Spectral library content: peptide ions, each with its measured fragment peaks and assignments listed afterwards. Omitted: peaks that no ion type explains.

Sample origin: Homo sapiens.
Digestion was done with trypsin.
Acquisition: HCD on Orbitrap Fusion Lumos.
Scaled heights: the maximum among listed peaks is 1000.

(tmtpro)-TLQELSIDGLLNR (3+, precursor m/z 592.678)
173.128:111 internal LS-CO
175.119:96 y1
201.123:84 internal LS
305.214:126 tag ion
402.245:160 y3
406.262:233 b1
519.346:501 b2
572.351:612 y5
619.410:65 a3
647.404:537 b3
687.378:704 y6
776.446:1000 b4
800.462:330 y7
869.483:50 y8-H2O
887.493:799 y8
889.529:130 b5
958.550:214 b6-H2O
976.563:98 b6
1000.577:137 y9
1129.617:53 y10
Certainty: high